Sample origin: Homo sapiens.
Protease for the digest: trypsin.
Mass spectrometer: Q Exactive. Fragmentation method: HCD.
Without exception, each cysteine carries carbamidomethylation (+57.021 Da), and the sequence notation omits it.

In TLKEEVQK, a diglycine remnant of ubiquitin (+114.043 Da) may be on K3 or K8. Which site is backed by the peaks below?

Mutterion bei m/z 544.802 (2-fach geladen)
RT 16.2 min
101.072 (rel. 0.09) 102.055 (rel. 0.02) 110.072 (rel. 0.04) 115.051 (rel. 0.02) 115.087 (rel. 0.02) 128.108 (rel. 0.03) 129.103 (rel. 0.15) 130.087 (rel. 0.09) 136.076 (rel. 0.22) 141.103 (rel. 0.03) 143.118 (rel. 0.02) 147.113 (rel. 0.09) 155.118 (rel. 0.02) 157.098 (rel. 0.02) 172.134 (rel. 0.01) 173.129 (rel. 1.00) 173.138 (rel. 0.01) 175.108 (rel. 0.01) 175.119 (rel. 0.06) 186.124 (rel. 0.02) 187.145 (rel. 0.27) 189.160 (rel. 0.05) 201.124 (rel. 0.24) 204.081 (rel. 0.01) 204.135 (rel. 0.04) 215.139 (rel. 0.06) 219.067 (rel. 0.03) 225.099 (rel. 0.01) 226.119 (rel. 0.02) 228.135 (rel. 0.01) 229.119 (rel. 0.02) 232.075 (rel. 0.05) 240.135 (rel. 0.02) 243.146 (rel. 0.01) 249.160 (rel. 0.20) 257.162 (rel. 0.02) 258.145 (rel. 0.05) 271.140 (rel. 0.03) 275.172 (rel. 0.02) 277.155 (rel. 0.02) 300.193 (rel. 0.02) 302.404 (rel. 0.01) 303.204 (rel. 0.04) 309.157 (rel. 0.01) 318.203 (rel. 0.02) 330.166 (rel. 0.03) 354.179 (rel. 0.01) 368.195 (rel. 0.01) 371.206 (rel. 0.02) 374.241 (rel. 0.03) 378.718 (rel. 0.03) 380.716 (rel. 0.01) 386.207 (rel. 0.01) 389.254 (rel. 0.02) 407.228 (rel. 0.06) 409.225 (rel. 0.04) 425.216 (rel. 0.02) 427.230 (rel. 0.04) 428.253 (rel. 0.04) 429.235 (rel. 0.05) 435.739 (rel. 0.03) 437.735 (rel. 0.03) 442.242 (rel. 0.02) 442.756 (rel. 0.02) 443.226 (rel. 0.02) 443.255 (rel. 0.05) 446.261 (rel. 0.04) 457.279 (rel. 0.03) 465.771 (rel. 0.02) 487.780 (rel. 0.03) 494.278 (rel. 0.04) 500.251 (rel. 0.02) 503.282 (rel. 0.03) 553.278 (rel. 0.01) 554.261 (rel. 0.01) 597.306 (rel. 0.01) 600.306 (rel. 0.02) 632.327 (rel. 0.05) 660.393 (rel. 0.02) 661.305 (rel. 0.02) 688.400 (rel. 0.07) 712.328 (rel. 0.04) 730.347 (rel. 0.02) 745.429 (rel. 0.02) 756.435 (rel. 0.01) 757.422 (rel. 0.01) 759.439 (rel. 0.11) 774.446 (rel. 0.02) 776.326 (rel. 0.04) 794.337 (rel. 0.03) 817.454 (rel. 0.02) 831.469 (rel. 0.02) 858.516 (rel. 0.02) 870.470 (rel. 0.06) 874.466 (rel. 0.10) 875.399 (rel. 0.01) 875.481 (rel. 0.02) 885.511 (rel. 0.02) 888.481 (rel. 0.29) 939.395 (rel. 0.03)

The site that agrees with y_1 at 147.113, b_3 at 457.279 and y_5 at 632.327 is K3 and not K8. site: K3 | peptide: TLK[GG]EEVQK.

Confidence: very strong
Peak identities: imm Q = 101.072 | imm E = 102.055 | y_1-H2O = 129.103 | y_1-NH3 = 130.087 | y_1 = 147.113 | a_2 = 187.145 | b_2 = 215.139 | y_2-H2O = 257.162 | y_2-NH3 = 258.145 | y_2 = 275.172 | y_3 = 374.241 | y_6^2 = 437.735 | b_3 = 457.279 | y_7^2 = 494.278 | y_4 = 503.282 | y_5 = 632.327 | y_6 = 874.466